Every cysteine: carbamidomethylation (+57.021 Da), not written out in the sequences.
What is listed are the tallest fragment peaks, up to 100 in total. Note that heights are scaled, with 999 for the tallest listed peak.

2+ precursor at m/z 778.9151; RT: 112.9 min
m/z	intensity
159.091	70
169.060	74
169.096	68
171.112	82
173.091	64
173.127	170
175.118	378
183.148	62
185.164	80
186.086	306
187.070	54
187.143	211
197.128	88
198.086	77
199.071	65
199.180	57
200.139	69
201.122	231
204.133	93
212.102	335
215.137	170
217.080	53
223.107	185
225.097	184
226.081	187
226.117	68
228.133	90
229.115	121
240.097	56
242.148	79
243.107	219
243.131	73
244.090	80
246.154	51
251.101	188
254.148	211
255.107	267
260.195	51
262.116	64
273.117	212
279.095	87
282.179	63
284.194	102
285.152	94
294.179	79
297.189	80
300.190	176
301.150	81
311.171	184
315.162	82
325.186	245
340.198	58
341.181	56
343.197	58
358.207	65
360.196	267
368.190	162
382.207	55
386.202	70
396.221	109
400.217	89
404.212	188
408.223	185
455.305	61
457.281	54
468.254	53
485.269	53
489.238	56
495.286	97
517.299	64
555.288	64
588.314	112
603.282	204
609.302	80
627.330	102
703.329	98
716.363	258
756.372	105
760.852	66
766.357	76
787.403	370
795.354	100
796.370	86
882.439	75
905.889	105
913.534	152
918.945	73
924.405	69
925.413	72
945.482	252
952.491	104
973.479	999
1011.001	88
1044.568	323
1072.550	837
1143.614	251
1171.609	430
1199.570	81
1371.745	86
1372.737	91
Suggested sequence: GQSLVVWAINEGQR
Reliability: secure
Next best: n/a
Modified residues: none
Elemental formula: C68H109N21O21
Monoisotopic mass: 1555.8107 Da
Precursor mass error: +3.2 ppm
Share of listed intensity explained: 39%
Interpreted peaks:
* 175.118 = y1
* 360.196 = y3
* 489.238 = y4
* 603.282 = y5
* 716.363 = y6
* 787.403 = y7
* 973.479 = y8
* 1072.550 = y9
* 1171.609 = y10
* 1371.745 = y12
* 186.086 = b2
* 273.117 = b3
* 386.202 = b4
* 485.269 = b5
* 169.060 = b2-NH3
* 255.107 = b3-H2O
* 368.190 = b4-H2O
* 358.207 = a4
* 282.179 = int. SLV-H2O
* 300.190 = int. SLV
* 159.091 = imm W
* 1372.737 = y12 iso1

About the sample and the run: Digestion enzyme: trypsin. Spectra were acquired on Q Exactive.